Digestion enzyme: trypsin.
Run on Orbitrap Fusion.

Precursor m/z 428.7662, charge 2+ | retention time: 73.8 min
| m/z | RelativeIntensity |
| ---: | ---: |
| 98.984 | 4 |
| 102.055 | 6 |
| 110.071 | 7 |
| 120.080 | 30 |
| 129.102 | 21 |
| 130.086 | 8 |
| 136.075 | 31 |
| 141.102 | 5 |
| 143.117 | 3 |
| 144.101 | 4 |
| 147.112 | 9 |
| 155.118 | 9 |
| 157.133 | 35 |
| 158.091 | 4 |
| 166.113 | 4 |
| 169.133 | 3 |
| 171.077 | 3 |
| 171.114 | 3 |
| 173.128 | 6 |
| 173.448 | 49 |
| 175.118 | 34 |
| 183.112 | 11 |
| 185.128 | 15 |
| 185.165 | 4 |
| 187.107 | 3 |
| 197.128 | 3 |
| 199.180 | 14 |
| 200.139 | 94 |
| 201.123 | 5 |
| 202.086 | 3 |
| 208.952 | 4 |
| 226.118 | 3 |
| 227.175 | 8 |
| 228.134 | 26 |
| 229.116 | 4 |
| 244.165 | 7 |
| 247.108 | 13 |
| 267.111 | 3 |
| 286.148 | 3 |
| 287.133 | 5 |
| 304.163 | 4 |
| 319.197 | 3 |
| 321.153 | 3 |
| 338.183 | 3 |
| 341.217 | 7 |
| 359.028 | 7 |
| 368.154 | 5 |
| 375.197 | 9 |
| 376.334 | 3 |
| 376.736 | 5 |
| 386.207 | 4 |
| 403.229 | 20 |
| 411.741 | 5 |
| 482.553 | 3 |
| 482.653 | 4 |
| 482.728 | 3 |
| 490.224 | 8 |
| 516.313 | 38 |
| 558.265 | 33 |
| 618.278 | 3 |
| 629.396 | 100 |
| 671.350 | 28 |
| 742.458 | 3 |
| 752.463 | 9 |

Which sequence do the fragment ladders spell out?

The precursor sits at m/z 428.7662 with charge 2+, so the neutral mass is 855.518 Da.

The y ladder begins at 19.018 (water plus a proton) and is read from the C-terminus:
y1 175.118: +156.100 = R
y2 304.163: +129.045 = E
y3 403.229: +99.066 = V
y4 516.313: +113.084 = L/I
y5 629.396: +113.083 = L/I
Last y -> MH+ (whole peptide): 227.13 = possibly A + R, or L/I + N, or Q + V (order not shown)

Starting from a proton (1.007), the b series reads from the N-terminus:
b2 228.134: +227.127 = possibly A + R, or L/I + N, or Q + V (order not shown)
b3 341.217: +113.083 = L/I

What the steps support is [227.127 Da]LLVER; they leave the rest open. I and L are not distinguished.

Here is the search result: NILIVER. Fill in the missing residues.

The gap of 227.127 is NI, calculated 227.127.
The whole peptide comes to 855.518 Da, against 855.518 measured.

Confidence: 95%
Peak annotations:
102.06: immonium E
158.09: y1-NH3
175.12: y1
199.18: int IL-CO
200.14: a2
201.12: int VE-CO
227.18: int IL
228.13: b2
229.12: int VE
286.15: y2-H2O
287.13: y2-NH3
304.16: y2
341.22: b3
403.23: y3
516.31: y4
629.40: y5